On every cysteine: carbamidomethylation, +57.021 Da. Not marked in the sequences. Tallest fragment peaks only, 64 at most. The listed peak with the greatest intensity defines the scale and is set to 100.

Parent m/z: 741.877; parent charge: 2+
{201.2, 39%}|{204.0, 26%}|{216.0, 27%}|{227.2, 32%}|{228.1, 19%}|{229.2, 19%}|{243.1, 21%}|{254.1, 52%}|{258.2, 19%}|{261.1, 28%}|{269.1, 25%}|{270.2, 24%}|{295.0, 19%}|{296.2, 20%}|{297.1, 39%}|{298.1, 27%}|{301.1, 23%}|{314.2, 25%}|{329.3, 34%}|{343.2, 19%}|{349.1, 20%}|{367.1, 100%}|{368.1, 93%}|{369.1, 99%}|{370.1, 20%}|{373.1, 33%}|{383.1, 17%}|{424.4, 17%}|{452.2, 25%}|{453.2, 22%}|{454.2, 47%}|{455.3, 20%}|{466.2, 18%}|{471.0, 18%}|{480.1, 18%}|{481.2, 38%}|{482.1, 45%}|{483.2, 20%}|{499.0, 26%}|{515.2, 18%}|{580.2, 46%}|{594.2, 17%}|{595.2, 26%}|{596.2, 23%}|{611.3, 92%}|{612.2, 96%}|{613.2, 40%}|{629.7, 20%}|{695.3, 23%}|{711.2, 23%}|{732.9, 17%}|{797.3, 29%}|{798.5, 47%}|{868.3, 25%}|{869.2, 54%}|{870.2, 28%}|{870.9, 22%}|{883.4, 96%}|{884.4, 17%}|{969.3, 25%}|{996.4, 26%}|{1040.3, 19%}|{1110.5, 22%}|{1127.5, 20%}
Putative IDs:
1) ASITNISTDGGVYGK (0.99)
Modified residues: none
Chemical formula: C63H103N17O24
Theoretical neutral mass: 1481.7362 Da
Intensity explained: 24%
Taxon: Bacillus subtilis
Residues whose order the peaks leave open: A1-T4, S7-T8, G14-K15
Fragment annotation:
{201.2, 39%} "?"|{204.0, 26%} "y2+"|{216.0, 27%} "?"|{227.2, 32%} "?"|{228.1, 19%} "?"|{229.2, 19%} "?"|{243.1, 21%} "?"|{254.1, 52%} "b3-H2O+"|{258.2, 19%} "?"|{261.1, 28%} "?"|{269.1, 25%} "?"|{270.2, 24%} "?"|{295.0, 19%} "?"|{296.2, 20%} "?"|{297.1, 39%} "?"|{298.1, 27%} "?"|{301.1, 23%} "?"|{314.2, 25%} "?"|{329.3, 34%} "?"|{343.2, 19%} "?"|{349.1, 20%} "y3-H2O+"|{367.1, 100%} "y3+"|{368.1, 93%} "?"|{369.1, 99%} "?"|{370.1, 20%} "?"|{373.1, 33%} "b4+"|{383.1, 17%} "?"|{424.4, 17%} "?"|{452.2, 25%} "?"|{453.2, 22%} "?"|{454.2, 47%} "?"|{455.3, 20%} "?"|{466.2, 18%} "y4+"|{471.0, 18%} "?"|{480.1, 18%} "?"|{481.2, 38%} "?"|{482.1, 45%} "?"|{483.2, 20%} "?"|{499.0, 26%} "?"|{515.2, 18%} "?"|{580.2, 46%} "y6+"|{594.2, 17%} "?"|{595.2, 26%} "?"|{596.2, 23%} "?"|{611.3, 92%} "?"|{612.2, 96%} "?"|{613.2, 40%} "?"|{629.7, 20%} "?"|{695.3, 23%} "y7+"|{711.2, 23%} "?"|{732.9, 17%} "precursor-H2O++"|{797.3, 29%} "?"|{798.5, 47%} "?"|{868.3, 25%} "?"|{869.2, 54%} "?"|{870.2, 28%} "?"|{870.9, 22%} "?"|{883.4, 96%} "y9+"|{884.4, 17%} "y9+ isotope"|{969.3, 25%} "?"|{996.4, 26%} "y10+"|{1040.3, 19%} "?"|{1110.5, 22%} "y11+"|{1127.5, 20%} "?"

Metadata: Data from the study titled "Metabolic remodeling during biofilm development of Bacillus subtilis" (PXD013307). The sample derives from Bacillus subtilis subsp. subtilis NCIB 3610 = ATCC 6051 = DSM 10. Conditions of this sample: strain: NCIB 3610; material: pellicle biofilm cells; time: 28 h. The sample was digested using trypsin. Frag. method: HCD. Expect fragment mass errors of up to 0.5 m/z.